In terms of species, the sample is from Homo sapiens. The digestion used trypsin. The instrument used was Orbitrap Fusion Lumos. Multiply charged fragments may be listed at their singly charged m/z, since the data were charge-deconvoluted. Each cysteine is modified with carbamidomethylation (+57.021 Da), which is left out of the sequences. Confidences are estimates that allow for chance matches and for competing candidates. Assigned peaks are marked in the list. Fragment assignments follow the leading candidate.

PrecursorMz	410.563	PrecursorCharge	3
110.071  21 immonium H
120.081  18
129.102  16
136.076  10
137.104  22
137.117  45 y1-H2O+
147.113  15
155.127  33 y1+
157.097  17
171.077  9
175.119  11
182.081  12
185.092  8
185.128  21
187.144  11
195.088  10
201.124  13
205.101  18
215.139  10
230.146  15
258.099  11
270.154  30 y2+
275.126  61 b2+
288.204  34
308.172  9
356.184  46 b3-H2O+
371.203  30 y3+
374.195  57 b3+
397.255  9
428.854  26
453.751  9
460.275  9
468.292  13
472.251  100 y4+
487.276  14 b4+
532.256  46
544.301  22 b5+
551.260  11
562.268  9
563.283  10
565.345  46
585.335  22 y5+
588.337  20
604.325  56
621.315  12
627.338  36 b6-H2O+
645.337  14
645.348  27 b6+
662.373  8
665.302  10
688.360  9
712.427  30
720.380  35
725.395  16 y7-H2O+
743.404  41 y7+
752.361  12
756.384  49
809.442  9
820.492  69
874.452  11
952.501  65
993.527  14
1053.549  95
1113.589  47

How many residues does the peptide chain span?
Length: 11 residues.

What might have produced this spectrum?
HHVLGTITTDK[+8.0142]
Confidence: 99%
Runners-up: none in contention

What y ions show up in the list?
y1, y2, y3, y4, y5 and y7.